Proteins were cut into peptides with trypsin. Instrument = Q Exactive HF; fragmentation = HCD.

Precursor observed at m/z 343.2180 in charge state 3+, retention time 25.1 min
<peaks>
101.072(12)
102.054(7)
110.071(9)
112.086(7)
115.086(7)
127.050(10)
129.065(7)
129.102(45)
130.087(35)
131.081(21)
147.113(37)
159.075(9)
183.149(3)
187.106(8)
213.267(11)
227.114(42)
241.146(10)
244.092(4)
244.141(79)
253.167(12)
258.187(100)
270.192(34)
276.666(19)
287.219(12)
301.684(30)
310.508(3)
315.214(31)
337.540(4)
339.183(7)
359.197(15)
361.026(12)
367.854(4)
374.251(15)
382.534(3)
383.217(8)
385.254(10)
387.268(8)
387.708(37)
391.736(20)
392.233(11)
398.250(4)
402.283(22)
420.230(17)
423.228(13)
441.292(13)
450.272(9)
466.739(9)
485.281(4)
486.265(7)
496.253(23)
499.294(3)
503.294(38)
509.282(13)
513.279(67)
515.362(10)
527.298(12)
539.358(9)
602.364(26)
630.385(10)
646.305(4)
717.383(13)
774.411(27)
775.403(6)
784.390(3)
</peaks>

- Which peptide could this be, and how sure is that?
  RLQDIRVK
Confidence in the match: 0.99

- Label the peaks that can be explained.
  147.113 = y1, 402.283 = y3, 515.362 = y4, 258.187 = y4^2, 630.385 = y5, 270.192 = b2, 398.250 = b3, 513.279 = b4, 391.736 = b6^2, 129.102 = y1-H2O, 130.087 = y1-NH3, 385.254 = y3-NH3, 253.167 = b2-NH3, 496.253 = b4-NH3, 383.217 = b6-NH3^2, 485.281 = a4, 337.540 = parent-NH3^3, 101.072 = imm Q, 112.086 = imm R-NH3

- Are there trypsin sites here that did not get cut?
  The sequence shows 2: after R1 and R6.

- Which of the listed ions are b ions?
  b2, b3, b4 and b6.

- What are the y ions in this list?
  y1, y3, y4 and y5.

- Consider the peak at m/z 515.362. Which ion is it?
  The peak at m/z 515.362 comes from y4, that is, the last 4 residues (IRVK), charge 1+.